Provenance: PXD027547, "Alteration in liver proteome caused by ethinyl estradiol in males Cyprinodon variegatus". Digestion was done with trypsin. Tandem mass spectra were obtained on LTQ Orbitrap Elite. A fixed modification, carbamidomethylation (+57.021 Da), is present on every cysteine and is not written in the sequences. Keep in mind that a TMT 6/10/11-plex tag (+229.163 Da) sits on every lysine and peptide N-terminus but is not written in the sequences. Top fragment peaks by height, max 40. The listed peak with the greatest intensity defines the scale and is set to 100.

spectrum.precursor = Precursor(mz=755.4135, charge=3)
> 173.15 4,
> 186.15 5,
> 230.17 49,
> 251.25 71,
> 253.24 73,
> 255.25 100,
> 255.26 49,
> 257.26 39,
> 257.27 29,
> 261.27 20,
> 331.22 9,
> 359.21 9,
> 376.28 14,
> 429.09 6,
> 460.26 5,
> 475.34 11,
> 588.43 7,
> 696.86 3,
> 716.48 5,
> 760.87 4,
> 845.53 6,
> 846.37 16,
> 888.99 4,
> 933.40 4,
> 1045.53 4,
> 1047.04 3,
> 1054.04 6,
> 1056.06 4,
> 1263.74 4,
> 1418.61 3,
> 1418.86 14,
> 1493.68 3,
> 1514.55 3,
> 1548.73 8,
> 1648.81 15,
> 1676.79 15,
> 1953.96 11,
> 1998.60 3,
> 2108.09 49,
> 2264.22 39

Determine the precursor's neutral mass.
2263.219 Da, obtained as 3 × (m/z − 1.00728).

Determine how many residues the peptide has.
13 amino acid residues.

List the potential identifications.
EENEDSKEEQIVK
Match probability: 0.99
Not ruled out: none close

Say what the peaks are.
230.17 → cleaved tag
2264.22 → precursor
846.37 → b5
1648.81 → a10
1676.79 → b10
376.28 → y1
1418.86 → y8
475.34 → y2
359.21 → b1
331.22 → a1
1548.73 → b9
588.43 → y3
845.53 → y5
460.26 → a2
716.48 → y4
933.40 → b6
888.99 → y11^2